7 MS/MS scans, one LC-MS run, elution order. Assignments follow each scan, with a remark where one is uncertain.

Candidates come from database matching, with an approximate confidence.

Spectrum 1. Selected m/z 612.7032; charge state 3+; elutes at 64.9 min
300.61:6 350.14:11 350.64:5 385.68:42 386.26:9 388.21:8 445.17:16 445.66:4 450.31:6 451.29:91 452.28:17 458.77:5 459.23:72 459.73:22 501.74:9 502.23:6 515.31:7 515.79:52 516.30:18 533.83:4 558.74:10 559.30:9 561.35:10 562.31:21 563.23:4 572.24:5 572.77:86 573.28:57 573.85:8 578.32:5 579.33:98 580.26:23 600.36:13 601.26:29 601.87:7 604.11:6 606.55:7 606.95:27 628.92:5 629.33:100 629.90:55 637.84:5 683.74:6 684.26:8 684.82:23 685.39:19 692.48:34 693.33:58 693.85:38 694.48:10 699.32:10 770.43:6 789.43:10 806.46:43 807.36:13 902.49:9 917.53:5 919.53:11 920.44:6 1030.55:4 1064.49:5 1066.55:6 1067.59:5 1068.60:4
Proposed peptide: [+304.2071]-GTHVAFLNLQK[+304.2071] (99%)
PTMs: a TMTpro tag on the N-terminus and a TMTpro tag on K11
Protein match: TBC1 domain family member 31 (TBC1D31, Q96DN5)
Protein's organism: Homo sapiens
Peak labels:
451.29  y1 +K[+304.2071]
579.33  y2 +Q
692.48  y3 +L
806.46  y4 +N
919.53  y5 +L
1066.55  y6 +F
533.83  y6++
600.36  b3 +[+304.2071]-GTH
300.61  b3++
699.32  b4 +V
350.14  b4++
770.43  b5 +A
385.68  b5++
917.53  b6 +F
459.23  b6++
1030.55  b7 +L
515.79  b7++
572.77  b8++ +N
629.33  b9++ +L
693.33  b10++ +Q
561.35  y2-H2O
562.31  y2-NH3
789.43  y4-NH3
445.17  b2-H2O
450.31  b6-H2O++
572.24  a3
606.95  precursor-H2O+++
452.28  y1 M+1
563.23  y2-NH3 M+1
580.26  y2 M+1
807.36  y4 M+1
920.44  y5 M+1

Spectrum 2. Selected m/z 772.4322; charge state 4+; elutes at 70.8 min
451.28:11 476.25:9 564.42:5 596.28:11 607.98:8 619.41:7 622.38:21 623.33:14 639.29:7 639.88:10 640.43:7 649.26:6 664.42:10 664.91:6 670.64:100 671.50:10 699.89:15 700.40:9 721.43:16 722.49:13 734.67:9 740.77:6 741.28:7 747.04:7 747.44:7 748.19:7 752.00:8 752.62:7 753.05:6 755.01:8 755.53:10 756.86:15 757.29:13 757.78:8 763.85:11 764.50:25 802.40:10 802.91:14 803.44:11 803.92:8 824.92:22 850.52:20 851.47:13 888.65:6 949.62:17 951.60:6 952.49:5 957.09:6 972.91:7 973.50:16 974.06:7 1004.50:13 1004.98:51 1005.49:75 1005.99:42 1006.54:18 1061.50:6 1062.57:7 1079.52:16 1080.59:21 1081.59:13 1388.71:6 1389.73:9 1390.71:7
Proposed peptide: [+304.2071]-AFVVETQPC[+57.0215]M[+15.9949]PQTPHRPLILK[+304.2071] (90%)
PTMs: a TMTpro tag on the N-terminus, carbamidomethylation on C9, oxidation on M10 and a TMTpro tag on K21
Protein match: Signal transducer and activator of transcription 2 (STAT2, P52630)
Protein's organism: Homo sapiens
Peak labels:
451.28  y1 +K[+304.2071]
564.42  y2 +L
802.91  y11++
1004.98  y14++ +PC[+57.0215]M[+15.9949]
622.38  b3 +[+304.2071]-AFV
721.43  b4 +V
850.52  b5 +E
951.60  b6 +T
476.25  b6++
1079.52  b7 +Q
1061.50  b7-H2O
1062.57  b7-NH3
851.47  b5 M+1

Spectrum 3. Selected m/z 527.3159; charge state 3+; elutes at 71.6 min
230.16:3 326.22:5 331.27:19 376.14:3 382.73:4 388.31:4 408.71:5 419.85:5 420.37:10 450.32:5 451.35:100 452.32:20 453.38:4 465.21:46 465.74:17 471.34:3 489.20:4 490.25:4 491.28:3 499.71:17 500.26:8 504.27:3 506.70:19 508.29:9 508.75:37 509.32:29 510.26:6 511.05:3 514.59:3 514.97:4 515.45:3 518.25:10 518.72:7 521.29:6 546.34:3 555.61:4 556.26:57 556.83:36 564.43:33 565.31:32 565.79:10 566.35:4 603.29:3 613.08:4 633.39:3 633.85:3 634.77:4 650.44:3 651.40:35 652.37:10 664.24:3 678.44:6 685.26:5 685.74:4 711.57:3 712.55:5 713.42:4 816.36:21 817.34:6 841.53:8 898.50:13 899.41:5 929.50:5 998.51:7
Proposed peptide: [+304.2071]-YAYNISLK[+304.2071] (99%)
PTMs: a TMTpro tag on the N-terminus and a TMTpro tag on K8
Protein match: Translation initiation factor eIF2B subunit epsilon (EIF2B5, Q13144)
Protein's organism: Homo sapiens
Peak labels:
451.35  y1 +K[+304.2071]
564.43  y2 +L
651.40  y3 +S
382.73  y4++ +I
556.83  y7++ +AYN
816.36  b4
408.71  b4++
929.50  b5 +I
465.21  b5++
508.75  b6++ +S
565.79  b7++ +L
546.34  y2-H2O
633.39  y3-H2O
499.71  b6-H2O++
452.32  y1 M+1
652.37  y3 M+1
817.34  b4 M+1

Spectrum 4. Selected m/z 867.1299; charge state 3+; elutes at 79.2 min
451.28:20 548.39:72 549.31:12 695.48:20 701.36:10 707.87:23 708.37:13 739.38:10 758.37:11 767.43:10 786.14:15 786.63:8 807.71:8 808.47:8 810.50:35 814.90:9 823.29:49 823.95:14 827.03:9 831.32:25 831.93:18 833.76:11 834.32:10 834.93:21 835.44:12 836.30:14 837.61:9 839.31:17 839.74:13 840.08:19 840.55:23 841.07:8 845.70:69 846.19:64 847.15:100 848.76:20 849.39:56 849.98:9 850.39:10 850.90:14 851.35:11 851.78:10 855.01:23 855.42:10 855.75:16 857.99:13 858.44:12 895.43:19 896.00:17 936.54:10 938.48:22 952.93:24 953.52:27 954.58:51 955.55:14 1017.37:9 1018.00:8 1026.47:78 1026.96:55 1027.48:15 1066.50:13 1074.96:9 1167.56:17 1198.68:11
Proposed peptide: [+304.2071]-HLALSQPFSFTQQDM[+15.9949]PK[+304.2071] (99%)
PTMs: a TMTpro tag on the N-terminus, oxidation on M15 and a TMTpro tag on K17
Protein match: Sentrin-specific protease 3 (SENP3, Q9H4L4)
Protein's organism: Homo sapiens
Peak labels:
451.28  y1 +K[+304.2071]
548.39  y2 +P
695.48  y3 +M[+15.9949]
810.50  y4 +D
938.48  y5 +Q
1066.50  y6 +Q
1167.56  y7 +T
701.36  y9++ +SF
823.29  y11++ +PF
954.58  b6
1198.68  b8 +PF
767.43  b11++ +SFT
831.93  b12++ +Q
895.43  b13++ +Q
952.93  b14++ +D
1026.47  b15++ +M[+15.9949]
1074.96  b16++ +P
936.54  b6-H2O
549.31  y2 M+1
955.55  b6 M+1

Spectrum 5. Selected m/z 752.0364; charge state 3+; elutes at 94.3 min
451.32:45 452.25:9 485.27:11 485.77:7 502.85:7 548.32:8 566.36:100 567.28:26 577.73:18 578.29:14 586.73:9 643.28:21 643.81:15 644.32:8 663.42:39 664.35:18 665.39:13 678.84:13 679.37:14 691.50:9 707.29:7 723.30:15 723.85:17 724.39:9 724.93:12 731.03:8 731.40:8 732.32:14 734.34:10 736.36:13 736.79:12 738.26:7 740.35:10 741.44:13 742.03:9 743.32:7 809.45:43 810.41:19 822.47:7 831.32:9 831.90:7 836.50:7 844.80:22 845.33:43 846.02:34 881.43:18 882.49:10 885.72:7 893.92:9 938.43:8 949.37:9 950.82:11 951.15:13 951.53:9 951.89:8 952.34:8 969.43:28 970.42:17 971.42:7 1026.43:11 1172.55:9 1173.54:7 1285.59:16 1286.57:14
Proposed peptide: [+304.2071]-GMGLSMGSM[+15.9949]IC[+57.0215]GWDK[+304.2071] (75%); alternatively [+304.2071]-GMGLSM[+15.9949]GSMIC[+57.0215]GWDK[+304.2071] (25%)
Protein match: Proteasome subunit beta type-8 (PSMB8, P28062)
Protein's organism: Homo sapiens
Peak labels for the leading candidate:
451.32  y1 +K[+304.2071]
566.36  y2 +D
809.45  y4 +GW
969.43  y5 +C[+57.0215]
485.27  y5++
663.42  b4
1172.55  b9
586.73  b9++
1285.59  b10 +I
643.28  b10++
723.30  b11++ +C[+57.0215]
845.33  b13++ +GW
548.32  y2-H2O
577.73  b9-H2O++
881.43  b6 or y13++
452.25  y1 M+1
567.28  y2 M+1
664.35  b4 M+1
810.41  y4 M+1
970.42  y5 M+1
1173.54  b9 M+1
1286.57  b10 M+1

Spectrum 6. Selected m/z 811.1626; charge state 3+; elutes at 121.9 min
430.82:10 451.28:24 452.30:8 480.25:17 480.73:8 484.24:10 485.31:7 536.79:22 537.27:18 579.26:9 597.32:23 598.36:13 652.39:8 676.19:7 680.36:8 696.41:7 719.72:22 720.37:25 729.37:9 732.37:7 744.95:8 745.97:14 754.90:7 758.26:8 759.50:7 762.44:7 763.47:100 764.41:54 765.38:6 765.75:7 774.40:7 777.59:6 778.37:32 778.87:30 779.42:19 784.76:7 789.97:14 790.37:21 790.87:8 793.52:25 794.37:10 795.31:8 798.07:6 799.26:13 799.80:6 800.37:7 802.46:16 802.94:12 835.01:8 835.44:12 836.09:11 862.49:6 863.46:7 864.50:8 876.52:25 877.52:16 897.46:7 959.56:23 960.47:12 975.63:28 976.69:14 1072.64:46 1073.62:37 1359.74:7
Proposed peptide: [+304.2071]-AQTALAVIPSSIVLPSQK[+304.2071] (99%)
PTMs: a TMTpro tag on the N-terminus and a TMTpro tag on K18
Protein match: RING finger protein 37 (UBOX5, O94941)
Protein's organism: Homo sapiens
Peak labels:
451.28  y1 +K[+304.2071]
579.26  y2 +Q
763.47  y4 +PS
876.52  y5 +L
975.63  y6 +V
1359.74  y10
680.36  y10++
959.56  b7
1072.64  b8 +I
729.37  b12++
778.37  b13++ +V
835.01  b14++ +L
777.59  y12-H2O++
452.30  y1 M+1
764.41  y4 M+1
877.52  y5 M+1
960.47  b7 M+1
976.69  y6 M+1
1073.62  b8 M+1

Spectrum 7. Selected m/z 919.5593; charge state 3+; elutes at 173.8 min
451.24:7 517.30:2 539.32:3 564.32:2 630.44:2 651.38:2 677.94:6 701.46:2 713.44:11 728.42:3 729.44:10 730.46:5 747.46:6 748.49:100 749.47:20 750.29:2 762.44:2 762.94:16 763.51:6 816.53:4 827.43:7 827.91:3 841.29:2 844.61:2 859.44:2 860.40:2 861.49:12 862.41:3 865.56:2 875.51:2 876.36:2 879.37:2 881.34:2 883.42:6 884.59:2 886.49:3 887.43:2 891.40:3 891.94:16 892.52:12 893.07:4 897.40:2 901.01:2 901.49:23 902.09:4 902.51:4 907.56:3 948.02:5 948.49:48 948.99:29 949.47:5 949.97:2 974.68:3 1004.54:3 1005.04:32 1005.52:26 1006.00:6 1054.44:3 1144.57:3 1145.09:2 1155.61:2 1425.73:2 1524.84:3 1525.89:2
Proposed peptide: [+304.2071]-VLLVSPELQAAVEEILPSLK[+304.2071] (99%)
PTMs: a TMTpro tag on the N-terminus and a TMTpro tag on K20
Protein match: Long-chain fatty acid transport protein 2 (SLC27A2, O14975)
Protein's organism: Homo sapiens
Peak labels:
451.24  y1 +K[+304.2071]
564.32  y2 +L
651.38  y3 +S
748.49  y4 +P
861.49  y5 +L
974.68  y6 +I
517.30  b2 +[+304.2071]-VL
729.44  b4 +LV
816.53  b5 +S
1155.61  b8 +PEL
677.94  b10++ +QA
1425.73  b11 +A
713.44  b11++
1524.84  b12 +V
762.94  b12++
827.43  b13++ +E
891.94  b14++ +E
948.49  b15++ +I
1005.04  b16++ +L
728.42  y11-H2O++
1144.57  b19-H2O++
701.46  a4
749.47  y4 M+1
862.41  y5 M+1
1525.89  b12 M+1

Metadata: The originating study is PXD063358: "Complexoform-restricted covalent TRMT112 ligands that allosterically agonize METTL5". The sample was taken from Homo sapiens. The peptides result from digestion with trypsin. The fragments were produced by CID. Fragment masses are of low resolution, good to about 0.5 m/z.